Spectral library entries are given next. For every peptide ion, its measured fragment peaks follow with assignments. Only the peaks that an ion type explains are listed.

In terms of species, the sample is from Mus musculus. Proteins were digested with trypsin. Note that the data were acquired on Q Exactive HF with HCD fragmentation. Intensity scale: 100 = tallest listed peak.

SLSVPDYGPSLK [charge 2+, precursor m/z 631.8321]
129.102 42 y1-H2O
130.086 17 y1-NH3
136.075 33 immonium Y
147.113 31 y1
157.096 5 int PS-CO
159.112 11 int SV-CO
167.081 4 int PS-H2O
169.133 45 int VP-CO
173.128 100 a2
183.111 4 b2-H2O
185.091 14 int PS
187.107 4 int SV
197.128 6 int VP
201.123 54 b2
213.086 9 int PD
260.197 5 y2
270.144 74 b3-H2O
288.155 23 b3
438.726 11 y8++
444.281 19 y4
501.302 17 y5
664.365 23 y6
779.390 6 y7
876.445 77 y8
1062.539 12 y10
Estimated probability: 99%

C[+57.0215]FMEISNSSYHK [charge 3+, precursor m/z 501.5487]
120.081 93 immonium F
129.102 99 y1-H2O
130.086 41 y1-NH3
133.043 30 a1
136.075 49 immonium Y
147.112 60 y1
266.159 24 y2-H2O
280.110 100 a2
284.171 42 y2
308.105 54 b2
439.147 45 b3
534.265 16 y4
568.189 26 b4
621.298 28 y5
822.372 22 y7
Estimated probability: 99%

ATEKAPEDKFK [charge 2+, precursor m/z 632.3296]
120.081 8 immonium F
129.102 100 y1-H2O
130.086 12 y1-NH3
145.097 12 a2
147.112 20 y1
155.081 19 b2-H2O
173.092 13 b2
227.102 4 int PE
240.134 36 int EK-H2O
244.128 10 int DK
258.143 9 int EK
276.170 6 y2-H2O
284.123 17 b3-H2O
294.180 25 y2
302.133 4 b3
311.171 4 int EKA-H2O
329.181 8 int EKA
342.128 8 int PED
412.218 6 b4-H2O
413.165 5 int APED
422.274 17 y3
430.229 12 b4
470.223 22 int PEDK
473.270 5 a5
481.767 9 y8++
483.255 20 b5-H2O
501.265 32 b5
546.289 5 y9++
550.273 3 b10-H2O++
596.813 6 y10++
617.290 14 int PEDKF
623.326 13 parent-H2O++
727.360 3 b7
745.383 7 y6-H2O
763.396 77 y6
816.422 8 y7-H2O
834.432 51 y7
842.385 6 b8
962.527 17 y8
970.483 4 b9
1091.572 9 y9
Estimated probability: 99%

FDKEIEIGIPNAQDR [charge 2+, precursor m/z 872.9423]
120.080 13 immonium F
175.118 38 y1
215.138 5 int EI-CO
225.122 3 int EI-H2O
235.107 4 a2
240.133 8 int KE-H2O
243.133 6 int EI
244.128 14 int DK
258.143 5 int KE
263.101 5 b2
290.144 3 y2
371.228 7 int KEI
372.175 5 int EIE
391.196 15 b3
489.237 5 y4
492.241 3 a4
500.270 4 int KEIE
502.227 24 b4-H2O
520.238 52 b4
526.224 5 int PNAQD
603.281 3 y5
605.330 6 a5
615.309 10 b5-H2O
633.323 19 b5
683.308 13 y6-NH3
700.334 93 y6
762.363 14 b6
813.416 12 y7
853.414 4 y8-NH3
870.439 100 y8
875.441 7 b7
932.467 7 b8
983.523 54 y9
1027.537 3 b9-H2O
1045.557 5 b9
1094.557 7 y10-H2O
1095.544 3 y10-NH3
1112.564 66 y10
1225.649 43 y11
1336.688 4 y12-H2O
1354.691 23 y12
Estimated probability: 99%